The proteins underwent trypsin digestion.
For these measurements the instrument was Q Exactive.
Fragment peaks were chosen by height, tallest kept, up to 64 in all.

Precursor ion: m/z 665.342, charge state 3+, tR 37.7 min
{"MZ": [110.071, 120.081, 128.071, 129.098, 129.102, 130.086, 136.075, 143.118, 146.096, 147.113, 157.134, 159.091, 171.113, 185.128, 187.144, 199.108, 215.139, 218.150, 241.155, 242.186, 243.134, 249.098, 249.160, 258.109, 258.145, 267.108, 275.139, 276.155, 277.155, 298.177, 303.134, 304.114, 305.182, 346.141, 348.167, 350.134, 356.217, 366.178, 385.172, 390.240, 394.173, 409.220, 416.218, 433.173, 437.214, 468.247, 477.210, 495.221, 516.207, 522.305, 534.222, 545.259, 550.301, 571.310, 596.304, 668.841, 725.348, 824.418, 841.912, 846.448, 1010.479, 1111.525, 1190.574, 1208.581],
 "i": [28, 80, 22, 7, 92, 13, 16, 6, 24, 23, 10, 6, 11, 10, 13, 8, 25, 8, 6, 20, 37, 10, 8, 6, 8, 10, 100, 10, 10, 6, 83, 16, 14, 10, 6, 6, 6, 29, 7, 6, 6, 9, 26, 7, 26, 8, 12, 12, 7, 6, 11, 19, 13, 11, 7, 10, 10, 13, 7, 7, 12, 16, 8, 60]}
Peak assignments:
- 120.081: F immonium
- 129.102: y1-H2O+
- 130.086: y1-NH3+
- 136.075: Y immonium
- 146.096: a1+
- 147.113: y1+
- 171.113: int(PT-CO)
- 199.108: int(PT)
- 215.139: int(EL-CO)
- 218.150: y2+
- 242.186: int(LK)
- 243.134: int(EL)
- 258.109: int(EQ)
- 275.139: a2+
- 303.134: b2+
- 305.182: y3+
- 356.217: int(LEL)
- 385.172: int(PTGE)
- 416.218: b3+
- 468.247: y4+
- 545.259: b4+
- 596.304: y5+
- 668.841: y12++
- 725.348: y6+
- 824.418: y7+
- 846.448: y15++
- 1010.479: y9+
- 1111.525: y10+
- 1190.574: y11-H2O+
- 1208.581: y11+
Ranking:
1) (+26.02)-FELELKPTGEVEQYSAK - 90%
PTMs: an acetaldehyde adduct on the N-terminus
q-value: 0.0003